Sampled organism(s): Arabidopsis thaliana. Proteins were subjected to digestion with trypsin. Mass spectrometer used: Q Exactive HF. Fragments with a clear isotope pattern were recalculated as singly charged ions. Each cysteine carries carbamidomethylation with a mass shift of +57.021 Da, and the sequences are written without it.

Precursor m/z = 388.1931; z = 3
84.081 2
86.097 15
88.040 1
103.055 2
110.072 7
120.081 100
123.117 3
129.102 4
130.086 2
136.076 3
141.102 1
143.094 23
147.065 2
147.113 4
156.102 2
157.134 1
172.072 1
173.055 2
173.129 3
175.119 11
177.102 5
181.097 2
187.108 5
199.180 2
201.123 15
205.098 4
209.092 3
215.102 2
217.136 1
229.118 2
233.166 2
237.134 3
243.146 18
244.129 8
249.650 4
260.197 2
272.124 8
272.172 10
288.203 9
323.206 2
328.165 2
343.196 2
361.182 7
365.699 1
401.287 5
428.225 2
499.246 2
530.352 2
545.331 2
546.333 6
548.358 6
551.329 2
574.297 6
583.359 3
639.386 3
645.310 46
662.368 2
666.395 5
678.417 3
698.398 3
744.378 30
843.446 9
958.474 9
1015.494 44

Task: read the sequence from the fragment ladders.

The precursor's neutral mass is 1161.557 Da, given m/z 388.1931 and charge 3+.

From the C-terminus, the y series, with water plus one proton (19.018) as its origin:
y1 175.119: +156.101 = R
y 361.182: +186.063 = a gap that fits W, or A + D, or E + G (order open)
y 645.310: +284.128 = a gap that fits F + H (order open)
y 744.378: +99.068 = V
y 843.446: +99.068 = V
y 958.474: +115.028 = possibly D
y 1015.494: +57.020 = G
Spacing between the final y ion and MH+: 147.07 = F

Reading, N- to C-terminus: FG[gap 115.028]VV[gap 284.128][gap 186.063]R (unresolved stretches are given as masses).

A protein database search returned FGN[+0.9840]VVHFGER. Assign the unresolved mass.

The gap of 115.028 is N[+0.9840], calculated 115.027.
The gap of 284.128 is HF, calculated 284.127.
The gap of 186.063 is GE, calculated 186.064.
Total: 1161.557 Da calculated, 1161.557 Da from the precursor.

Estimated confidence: almost certain, 99%
Assigned peaks: Imm-H = 110.072; Imm-F = 120.081; internal GN[+0.9840] = 173.055; y1 = 175.119; a2 = 177.102; y3++ = 181.097; internal N[+0.9840]V-CO = 187.108; b2 = 205.098; internal N[+0.9840]V = 215.102; internal VH = 237.134; internal GN[+0.9840]V = 272.124; b6++ = 328.165; y3 = 361.182; y9-H2O++ = 499.246; y5 = 645.310; y6 = 744.378; y7 = 843.446; y8 = 958.474; y9 = 1015.494